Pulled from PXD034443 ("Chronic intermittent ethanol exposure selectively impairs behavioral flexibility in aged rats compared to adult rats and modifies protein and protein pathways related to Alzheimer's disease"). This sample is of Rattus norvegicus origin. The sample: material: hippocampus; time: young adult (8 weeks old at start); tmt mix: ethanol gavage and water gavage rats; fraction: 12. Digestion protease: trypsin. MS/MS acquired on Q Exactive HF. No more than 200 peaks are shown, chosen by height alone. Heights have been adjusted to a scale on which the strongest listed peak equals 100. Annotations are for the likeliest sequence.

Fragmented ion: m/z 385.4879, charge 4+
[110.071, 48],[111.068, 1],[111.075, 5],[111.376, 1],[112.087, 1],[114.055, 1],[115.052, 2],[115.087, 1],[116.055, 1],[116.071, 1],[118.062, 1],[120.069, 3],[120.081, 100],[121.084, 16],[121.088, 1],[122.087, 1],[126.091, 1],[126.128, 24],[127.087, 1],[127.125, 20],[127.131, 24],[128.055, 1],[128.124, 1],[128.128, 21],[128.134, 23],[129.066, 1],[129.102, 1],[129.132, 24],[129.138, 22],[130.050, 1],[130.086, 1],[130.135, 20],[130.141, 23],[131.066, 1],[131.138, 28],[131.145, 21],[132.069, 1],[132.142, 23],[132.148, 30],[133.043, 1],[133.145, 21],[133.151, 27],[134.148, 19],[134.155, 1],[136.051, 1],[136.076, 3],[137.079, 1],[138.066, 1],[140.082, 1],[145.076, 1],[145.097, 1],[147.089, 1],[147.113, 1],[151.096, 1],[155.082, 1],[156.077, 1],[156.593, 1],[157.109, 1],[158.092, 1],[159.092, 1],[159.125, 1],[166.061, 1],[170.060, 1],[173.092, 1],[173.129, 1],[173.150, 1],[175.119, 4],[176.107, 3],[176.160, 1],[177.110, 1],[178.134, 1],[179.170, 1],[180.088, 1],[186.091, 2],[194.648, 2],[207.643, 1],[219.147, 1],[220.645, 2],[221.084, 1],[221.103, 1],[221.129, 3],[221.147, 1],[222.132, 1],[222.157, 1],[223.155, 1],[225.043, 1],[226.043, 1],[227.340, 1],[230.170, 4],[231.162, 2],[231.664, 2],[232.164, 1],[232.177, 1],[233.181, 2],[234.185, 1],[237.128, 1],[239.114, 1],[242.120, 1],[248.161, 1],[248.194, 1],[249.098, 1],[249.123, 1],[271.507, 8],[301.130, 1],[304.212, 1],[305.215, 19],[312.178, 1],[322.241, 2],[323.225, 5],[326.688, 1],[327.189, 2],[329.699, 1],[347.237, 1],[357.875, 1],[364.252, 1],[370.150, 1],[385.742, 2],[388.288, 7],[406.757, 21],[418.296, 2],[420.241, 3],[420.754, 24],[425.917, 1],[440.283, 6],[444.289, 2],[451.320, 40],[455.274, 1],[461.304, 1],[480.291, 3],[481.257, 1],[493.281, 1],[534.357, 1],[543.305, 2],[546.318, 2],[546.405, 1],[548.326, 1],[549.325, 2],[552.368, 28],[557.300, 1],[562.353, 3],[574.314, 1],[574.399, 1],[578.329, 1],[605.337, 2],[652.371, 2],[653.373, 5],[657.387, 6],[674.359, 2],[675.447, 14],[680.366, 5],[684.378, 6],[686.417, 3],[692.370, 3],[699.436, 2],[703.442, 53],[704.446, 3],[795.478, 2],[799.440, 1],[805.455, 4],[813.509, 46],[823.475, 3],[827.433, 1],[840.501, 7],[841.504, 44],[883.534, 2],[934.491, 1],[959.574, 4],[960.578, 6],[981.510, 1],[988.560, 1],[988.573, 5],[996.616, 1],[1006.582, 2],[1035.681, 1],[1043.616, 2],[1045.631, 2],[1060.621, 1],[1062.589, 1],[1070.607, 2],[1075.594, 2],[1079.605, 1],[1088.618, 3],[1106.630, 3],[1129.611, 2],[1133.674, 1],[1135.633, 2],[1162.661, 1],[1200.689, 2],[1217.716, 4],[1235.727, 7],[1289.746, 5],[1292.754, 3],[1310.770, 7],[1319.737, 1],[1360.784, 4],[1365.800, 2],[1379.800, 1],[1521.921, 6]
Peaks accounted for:
imm. H: 110.071
imm. H 13C: 111.075
imm. R-NH3: 112.087
imm. F: 120.081
imm. F 13C: 121.084
imm. F 13C2: 122.087
tag reporter: 126.128
tag reporter: 127.125
tag reporter: 127.131
tag reporter: 128.124
tag reporter: 128.128
tag reporter: 128.134
tag reporter: 129.132
tag reporter: 129.138
tag reporter: 130.135
tag reporter: 130.141
tag reporter: 131.138
tag reporter: 131.145
tag reporter: 132.142
tag reporter: 132.148
tag reporter: 133.145
tag reporter: 133.151
tag reporter: 134.148
tag reporter: 134.155
internal-FT-CO: 221.129
internal-FT-CO 13C: 222.132
b1²⁺: 231.162
internal-FT: 249.123
tag ion: 305.215
b4²⁺: 420.754
y1: 451.320
y2-H2O: 534.357
a2: 546.405
y2: 552.368
b2: 574.399
a3: 675.447
b3-NH3: 686.417
y3: 699.436
b3: 703.442
b3 13C: 704.446
b4-NH3: 823.475
b4: 840.501
a6: 1060.621
b6-H2O: 1070.607
b6: 1088.618
Leading candidate: [TMTpro]-RLEHFTK[TMTpro] (prob. 0.99)
Modifications: a TMTpro tag on the N-terminus and a TMTpro tag on K7 | Bonds covered: 6 of 6 | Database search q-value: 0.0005 | Order not shown by the fragments: none